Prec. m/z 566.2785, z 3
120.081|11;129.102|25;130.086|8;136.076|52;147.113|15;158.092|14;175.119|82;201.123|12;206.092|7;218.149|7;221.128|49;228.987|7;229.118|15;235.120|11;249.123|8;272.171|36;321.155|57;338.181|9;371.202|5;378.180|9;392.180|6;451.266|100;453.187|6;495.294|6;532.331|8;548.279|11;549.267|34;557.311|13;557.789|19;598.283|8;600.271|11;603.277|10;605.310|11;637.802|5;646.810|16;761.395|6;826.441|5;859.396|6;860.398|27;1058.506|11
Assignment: TFGVPHGGGGPGAGAVC[Carbamidomethyl]AK [0.99]
Molecular formula: C73H113N23O22S
Error: -0.9 ppm
Bonds covered: 9 of 18
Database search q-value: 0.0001
Stretches of unproven order: T1-F2, G3-V4, G7-A13, A15-V16
Peak annotations: a2 221.13, y1-H2O 129.10, y15(2+) 646.81, y1 147.11, y2-NH3 201.12, y5 548.28, y6 605.31, imm F 120.08, y13 1058.51, y3 378.18, b2 249.12, y1-NH3 130.09, y14(2+) 598.28, y2 218.15

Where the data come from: The sample: organism: Metallosphaera javensis; material: whole cells; treatment: none (host monoculture). The protease used was trypsin. The mass spectrometer used was Orbitrap Exploris 480, with HCD as the fragmentation method.